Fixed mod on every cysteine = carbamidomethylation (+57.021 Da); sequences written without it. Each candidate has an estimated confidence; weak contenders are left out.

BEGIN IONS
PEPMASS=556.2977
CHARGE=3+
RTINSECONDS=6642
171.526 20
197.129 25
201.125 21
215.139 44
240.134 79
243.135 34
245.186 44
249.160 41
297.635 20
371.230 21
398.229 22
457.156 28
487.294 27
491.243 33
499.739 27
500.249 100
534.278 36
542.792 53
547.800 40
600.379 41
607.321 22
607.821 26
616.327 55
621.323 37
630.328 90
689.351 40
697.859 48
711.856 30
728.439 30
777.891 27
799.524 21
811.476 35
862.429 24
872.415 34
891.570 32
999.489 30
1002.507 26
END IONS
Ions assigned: 245.186 y2 +LL, 371.230 b3 +EKL, 862.429 b7, 999.489 b8 +H, 500.249 b8(2+), 630.328 b10(2+) +LF, 711.856 b11(2+) +Y, 240.134 b2-18, 491.243 b8-18(2+), 621.323 b10-18(2+)
Match: EKLEAYQHLFYLL (fair)
Measured neutral mass: 1665.871 Da

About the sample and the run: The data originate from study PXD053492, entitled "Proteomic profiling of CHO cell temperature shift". The sample comes from Cricetulus griseus. Experimental condition: strain: CHO-K1 (monoclonal antibody producing); material: cells; medium: SFM-II; treatment: 37 °C (no shift). Protease for the digest: trypsin. Run on Orbitrap Eclipse, fragmented with HCD.